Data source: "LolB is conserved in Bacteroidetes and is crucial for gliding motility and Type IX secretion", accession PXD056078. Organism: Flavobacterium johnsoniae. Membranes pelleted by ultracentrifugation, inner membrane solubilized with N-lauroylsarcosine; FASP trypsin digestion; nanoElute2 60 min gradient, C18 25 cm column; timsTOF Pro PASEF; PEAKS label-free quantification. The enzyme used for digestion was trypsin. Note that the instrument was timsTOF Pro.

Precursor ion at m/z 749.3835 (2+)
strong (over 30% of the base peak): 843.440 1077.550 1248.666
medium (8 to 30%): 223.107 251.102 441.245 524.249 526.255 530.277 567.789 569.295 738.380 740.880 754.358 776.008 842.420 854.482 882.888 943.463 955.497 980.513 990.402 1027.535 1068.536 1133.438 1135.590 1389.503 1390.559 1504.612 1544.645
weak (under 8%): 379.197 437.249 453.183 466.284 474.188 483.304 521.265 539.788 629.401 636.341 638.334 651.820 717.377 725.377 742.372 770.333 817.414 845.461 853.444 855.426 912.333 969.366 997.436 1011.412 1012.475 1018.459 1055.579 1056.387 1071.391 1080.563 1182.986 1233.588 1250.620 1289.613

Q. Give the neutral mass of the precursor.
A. A neutral mass of 1496.752 Da follows from (m/z − 1.00728) × 2.

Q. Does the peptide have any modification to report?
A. The answer is no.

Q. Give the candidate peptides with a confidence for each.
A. SYIGPELTEAVYR
How sure: secure, 99%

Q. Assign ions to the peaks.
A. 223.11 is a2; 251.10 is b2; 437.25 is y3; 530.28 is y9-H2O 2+; 567.79 is y10 2+; 738.38 is y6; 740.88 is prec-NH3 2+; 742.37 is b7-H2O; 843.44 is b8-H2O; 980.51 is y8; 1077.55 is y9

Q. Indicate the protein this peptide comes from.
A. Enoyl-[acyl-carrier-protein] reductase [NADH] (fabV, A5FE91), residues 223 to 235.

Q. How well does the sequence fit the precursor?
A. The error is +0.9 ppm relative to the theoretical m/z of 749.3828.

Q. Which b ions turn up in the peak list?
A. b2.

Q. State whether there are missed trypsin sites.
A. No site was missed.